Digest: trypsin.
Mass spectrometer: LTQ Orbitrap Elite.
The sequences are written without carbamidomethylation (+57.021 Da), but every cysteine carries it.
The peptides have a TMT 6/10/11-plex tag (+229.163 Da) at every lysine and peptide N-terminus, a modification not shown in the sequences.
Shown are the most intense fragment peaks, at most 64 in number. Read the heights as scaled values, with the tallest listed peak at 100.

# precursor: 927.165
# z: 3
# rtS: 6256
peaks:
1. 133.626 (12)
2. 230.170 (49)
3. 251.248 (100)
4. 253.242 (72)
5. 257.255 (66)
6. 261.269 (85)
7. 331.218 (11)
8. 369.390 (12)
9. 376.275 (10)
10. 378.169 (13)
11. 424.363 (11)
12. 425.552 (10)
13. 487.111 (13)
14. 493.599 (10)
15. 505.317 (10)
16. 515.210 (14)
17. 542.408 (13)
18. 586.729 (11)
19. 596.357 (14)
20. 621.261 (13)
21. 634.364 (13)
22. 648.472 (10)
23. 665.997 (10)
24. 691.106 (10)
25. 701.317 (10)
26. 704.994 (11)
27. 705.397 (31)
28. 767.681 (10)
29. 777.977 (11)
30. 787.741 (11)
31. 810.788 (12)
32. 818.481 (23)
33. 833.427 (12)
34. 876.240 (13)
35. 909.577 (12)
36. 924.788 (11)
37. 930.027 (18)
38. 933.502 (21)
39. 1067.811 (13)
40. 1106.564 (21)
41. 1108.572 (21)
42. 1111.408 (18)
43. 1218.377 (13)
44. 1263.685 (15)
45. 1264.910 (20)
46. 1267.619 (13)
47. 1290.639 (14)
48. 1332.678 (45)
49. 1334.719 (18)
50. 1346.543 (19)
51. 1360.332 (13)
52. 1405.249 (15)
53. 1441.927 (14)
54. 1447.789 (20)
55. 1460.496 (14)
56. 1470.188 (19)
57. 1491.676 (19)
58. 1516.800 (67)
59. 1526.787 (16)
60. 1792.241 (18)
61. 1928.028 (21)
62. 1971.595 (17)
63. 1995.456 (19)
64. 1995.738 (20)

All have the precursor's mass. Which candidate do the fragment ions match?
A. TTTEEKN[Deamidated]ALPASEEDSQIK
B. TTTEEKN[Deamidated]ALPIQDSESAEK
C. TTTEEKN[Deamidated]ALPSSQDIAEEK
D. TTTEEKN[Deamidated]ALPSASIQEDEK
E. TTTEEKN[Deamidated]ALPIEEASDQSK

Option C, TTTEEKN[Deamidated]ALPSSQDIAEEK. Matches (b and y ions) = 7 for A, 8 for B, 12 for C, 8 for D and 7 for E.

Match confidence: probable, 95%
Peak labels: 230.17: tag ion, 331.22: b1, 376.28: y1, 505.32: y2, 515.21: PSSQD internal, 634.36: y3, 705.40: y4, 818.48: y5, 933.50: y6, 1263.69: b7, 1332.68: y10, 1334.72: b8, 1447.79: b9, 1516.80: y12